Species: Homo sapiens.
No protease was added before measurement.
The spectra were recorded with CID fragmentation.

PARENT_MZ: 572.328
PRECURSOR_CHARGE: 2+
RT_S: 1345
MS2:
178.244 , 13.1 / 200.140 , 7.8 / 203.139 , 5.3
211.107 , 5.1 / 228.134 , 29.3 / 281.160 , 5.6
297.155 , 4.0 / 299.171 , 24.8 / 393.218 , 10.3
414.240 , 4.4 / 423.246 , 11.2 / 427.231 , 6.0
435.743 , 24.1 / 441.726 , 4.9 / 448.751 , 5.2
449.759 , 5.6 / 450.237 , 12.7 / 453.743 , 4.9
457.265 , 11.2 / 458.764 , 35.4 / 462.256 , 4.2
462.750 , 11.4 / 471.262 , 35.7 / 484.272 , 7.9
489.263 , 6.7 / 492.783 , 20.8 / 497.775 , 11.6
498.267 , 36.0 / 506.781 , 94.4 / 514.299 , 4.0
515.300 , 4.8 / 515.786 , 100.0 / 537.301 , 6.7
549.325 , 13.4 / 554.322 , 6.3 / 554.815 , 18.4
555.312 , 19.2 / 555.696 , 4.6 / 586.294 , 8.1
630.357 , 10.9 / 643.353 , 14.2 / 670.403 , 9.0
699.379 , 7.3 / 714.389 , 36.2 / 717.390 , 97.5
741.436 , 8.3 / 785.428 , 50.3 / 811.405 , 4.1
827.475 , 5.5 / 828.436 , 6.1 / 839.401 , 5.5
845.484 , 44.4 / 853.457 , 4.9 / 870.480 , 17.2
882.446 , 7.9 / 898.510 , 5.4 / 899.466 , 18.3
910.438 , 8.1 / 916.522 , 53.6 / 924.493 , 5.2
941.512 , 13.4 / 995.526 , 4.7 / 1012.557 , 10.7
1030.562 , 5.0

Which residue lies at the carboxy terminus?
Leucine or isoleucine (L/I)

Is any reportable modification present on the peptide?
No reportable modification.

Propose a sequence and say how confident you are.
INAKSRAEAAL
Est. probability: 0.99

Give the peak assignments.
200.14	a2
203.14	y2
211.11	b2-NH3
228.13	b2
281.16	b3-H2O
299.17	b3
414.24	y8-H2O++
423.25	y8++
427.23	b8-NH3++
435.74	b8++
449.76	y9-H2O++
458.76	y9++
462.26	b9-H2O++
462.75	b9-NH3++
471.26	b9++
497.78	b10-H2O++
498.27	b10-NH3++
506.78	b10++
514.30	b5
515.79	y10++
630.36	y6
670.40	b6
699.38	y7-H2O
717.39	y7
741.44	b7
827.48	y8-H2O
845.48	y8
853.46	b8-NH3
870.48	b8
898.51	y9-H2O
916.52	y9
924.49	b9-NH3
941.51	b9
995.53	b10-NH3
1012.56	b10
1030.56	y10